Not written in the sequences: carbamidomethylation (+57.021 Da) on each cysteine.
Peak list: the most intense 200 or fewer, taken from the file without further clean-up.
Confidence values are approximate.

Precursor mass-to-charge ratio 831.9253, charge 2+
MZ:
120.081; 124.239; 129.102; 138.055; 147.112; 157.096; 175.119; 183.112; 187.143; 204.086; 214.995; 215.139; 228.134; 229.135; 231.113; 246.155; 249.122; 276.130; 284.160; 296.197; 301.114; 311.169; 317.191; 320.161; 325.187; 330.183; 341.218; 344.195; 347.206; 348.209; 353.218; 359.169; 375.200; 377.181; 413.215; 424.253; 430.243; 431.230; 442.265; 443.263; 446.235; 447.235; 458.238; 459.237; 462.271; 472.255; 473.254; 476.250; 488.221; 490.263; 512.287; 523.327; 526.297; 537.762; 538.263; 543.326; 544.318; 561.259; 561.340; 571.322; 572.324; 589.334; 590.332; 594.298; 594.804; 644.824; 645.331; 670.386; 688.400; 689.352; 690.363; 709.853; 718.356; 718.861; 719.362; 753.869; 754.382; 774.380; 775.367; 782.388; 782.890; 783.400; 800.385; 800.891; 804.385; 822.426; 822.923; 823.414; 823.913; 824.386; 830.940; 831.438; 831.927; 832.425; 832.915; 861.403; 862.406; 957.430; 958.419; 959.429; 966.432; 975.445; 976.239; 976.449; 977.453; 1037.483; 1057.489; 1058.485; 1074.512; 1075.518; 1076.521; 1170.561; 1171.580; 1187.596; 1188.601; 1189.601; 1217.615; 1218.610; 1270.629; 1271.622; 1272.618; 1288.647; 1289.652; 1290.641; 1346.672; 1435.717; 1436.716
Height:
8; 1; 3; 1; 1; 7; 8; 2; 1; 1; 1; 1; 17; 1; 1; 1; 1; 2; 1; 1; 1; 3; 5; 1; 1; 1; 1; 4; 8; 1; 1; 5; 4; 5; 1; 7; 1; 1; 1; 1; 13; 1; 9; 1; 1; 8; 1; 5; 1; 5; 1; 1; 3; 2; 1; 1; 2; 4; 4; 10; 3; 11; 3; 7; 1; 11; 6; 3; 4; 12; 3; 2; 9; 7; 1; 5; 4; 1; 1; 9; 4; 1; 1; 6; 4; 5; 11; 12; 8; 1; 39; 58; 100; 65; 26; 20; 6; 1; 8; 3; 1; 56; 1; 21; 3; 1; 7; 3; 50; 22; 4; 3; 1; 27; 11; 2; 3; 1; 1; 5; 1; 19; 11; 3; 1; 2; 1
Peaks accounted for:
mz,ion
120.081,imm(F)
129.102,a2
157.096,b2
175.119,y1
187.143,internal-TL-CO
215.139,internal-TL
228.134,b3
229.135,b3 13C
231.113,internal-FT-H2O
246.155,y2
249.122,internal-FT
317.191,y3
320.161,internal-AFT
347.206,a4
348.209,a4 13C
375.200,b4
377.181,internal-GAFT
446.235,y4
447.235,y4 13C
458.238,b5-H2O
459.237,b5-H2O 13C
476.250,b5
488.221,y9++
537.762,y10++
538.263,y10++ 13C
561.259,y5
561.340,a6
571.322,b6-H2O
572.324,b6-H2O 13C
589.334,b6
590.332,b6 13C
594.298,y11++
594.804,y11++ 13C
644.824,y12++
645.331,y12++ 13C
670.386,b7-H2O
688.400,b7
689.352,y6
709.853,y13-NH3++
718.356,y13++
718.861,y13++ 13C
719.362,y13++ 13C2
753.869,y14++
782.388,y15++
782.890,y15++ 13C
804.385,y7
822.923,precursor-H2O++
823.414,precursor-NH3++
823.913,precursor-NH3++ 13C
831.927,precursor++
832.425,precursor++ 13C
861.403,y8
862.406,y8 13C
957.430,y9-H2O
958.419,y9-NH3
959.429,y9-NH3 13C
975.445,y9
976.449,y9 13C
977.453,y9 13C2
1057.489,y10-NH3
1058.485,y10-NH3 13C
1074.512,y10
1075.518,y10 13C
1076.521,y10 13C2
1170.561,y11-NH3
1187.596,y11
1188.601,y11 13C
1189.601,y11 13C2
1217.615,b12
1218.610,b12 13C
1270.629,y12-H2O
1271.622,y12-NH3
1272.618,y12-NH3 13C
1288.647,y12
1289.652,y12 13C
1346.672,b13
1435.717,y13
1436.716,y13 13C
Peptide: VGAFTLVNGDKDEAAR [99%]
Modified residues: none; Elemental formula: C71H115N21O25; Calculated mass: 1661.8373 Da; Precursor error: -0.8 ppm; Share of listed intensity explained: 77%; Bonds covered: 15 of 15; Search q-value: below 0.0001; Precursor neutral mass: 1661.836 Da; Order not shown by the fragments: none

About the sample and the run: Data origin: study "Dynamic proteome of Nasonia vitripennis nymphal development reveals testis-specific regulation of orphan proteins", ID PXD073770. Organism of origin: Nasonia vitripennis. The digestion used trypsin. Analysis was carried out on Q Exactive HF.